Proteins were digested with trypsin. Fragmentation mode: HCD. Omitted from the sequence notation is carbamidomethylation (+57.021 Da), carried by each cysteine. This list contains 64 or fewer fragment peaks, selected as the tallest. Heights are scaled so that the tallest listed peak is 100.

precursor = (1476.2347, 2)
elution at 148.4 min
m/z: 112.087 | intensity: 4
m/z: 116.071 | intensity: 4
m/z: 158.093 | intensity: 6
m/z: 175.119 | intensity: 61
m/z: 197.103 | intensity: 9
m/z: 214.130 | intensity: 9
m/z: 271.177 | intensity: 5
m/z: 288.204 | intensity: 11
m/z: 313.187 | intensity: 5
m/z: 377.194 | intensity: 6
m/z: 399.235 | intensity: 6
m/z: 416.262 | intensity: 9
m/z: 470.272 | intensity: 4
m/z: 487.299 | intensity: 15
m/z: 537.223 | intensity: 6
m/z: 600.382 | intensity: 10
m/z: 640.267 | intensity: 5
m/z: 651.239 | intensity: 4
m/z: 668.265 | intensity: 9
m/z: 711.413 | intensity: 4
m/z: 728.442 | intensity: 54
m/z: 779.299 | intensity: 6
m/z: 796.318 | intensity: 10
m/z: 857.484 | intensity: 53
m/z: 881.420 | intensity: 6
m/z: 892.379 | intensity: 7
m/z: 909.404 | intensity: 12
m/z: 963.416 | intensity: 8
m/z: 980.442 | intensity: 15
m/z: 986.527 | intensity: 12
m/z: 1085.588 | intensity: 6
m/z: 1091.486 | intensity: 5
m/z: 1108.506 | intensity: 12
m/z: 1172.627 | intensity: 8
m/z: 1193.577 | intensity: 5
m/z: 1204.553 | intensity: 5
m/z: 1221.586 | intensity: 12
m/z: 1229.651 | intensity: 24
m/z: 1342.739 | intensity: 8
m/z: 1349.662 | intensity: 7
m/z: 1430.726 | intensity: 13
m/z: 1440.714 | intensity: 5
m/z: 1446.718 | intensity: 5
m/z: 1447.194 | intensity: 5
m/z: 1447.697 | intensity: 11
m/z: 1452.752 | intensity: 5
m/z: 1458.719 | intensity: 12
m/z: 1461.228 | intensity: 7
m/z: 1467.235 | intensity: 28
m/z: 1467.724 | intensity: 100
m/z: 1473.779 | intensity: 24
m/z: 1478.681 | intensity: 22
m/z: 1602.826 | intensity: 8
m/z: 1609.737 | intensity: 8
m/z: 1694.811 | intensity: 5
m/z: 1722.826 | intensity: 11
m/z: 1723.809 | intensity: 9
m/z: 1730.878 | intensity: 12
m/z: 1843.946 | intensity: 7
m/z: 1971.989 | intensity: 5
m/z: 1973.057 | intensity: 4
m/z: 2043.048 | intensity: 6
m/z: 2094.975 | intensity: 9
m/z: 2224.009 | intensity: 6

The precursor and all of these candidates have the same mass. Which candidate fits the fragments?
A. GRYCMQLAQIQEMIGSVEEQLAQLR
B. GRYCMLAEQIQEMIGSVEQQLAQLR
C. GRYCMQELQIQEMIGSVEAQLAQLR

Choice A (GRYCMQLAQIQEMIGSVEEQLAQLR). Match counts for b and y ions: 32 for A, 13 for B and 13 for C.

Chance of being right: 99%
Fragment annotation:
112.09  imm R-NH3
158.09  y1-NH3
175.12  y1
197.10  b2-NH3
214.13  b2
271.18  y2-NH3
288.20  y2
313.19  internal QLA
377.19  b3
399.24  y3-NH3
416.26  y3
470.27  y4-NH3
487.30  y4
537.22  b4
600.38  y5
640.27  a5
651.24  b5-NH3
668.27  b5
711.41  y6-NH3
728.44  y6
779.30  b6-NH3
796.32  b6
857.48  y7
881.42  b15-H2O²⁺
892.38  b7-NH3
909.40  b7
963.42  b8-NH3
980.44  b8
986.53  y8
1085.59  y9
1091.49  b9-NH3
1108.51  b9
1172.63  y10
1204.55  b10-NH3
1221.59  b10
1229.65  y11
1342.74  y12
1349.66  b11
1467.24  parent-H2O²⁺
1467.72  parent-NH3²⁺
1473.78  y13
1478.68  b12
1602.83  y14
1609.74  b13
1694.81  a14
1722.83  b14
1730.88  y15
1843.95  y16
2043.05  y18
2094.98  b18
2224.01  b19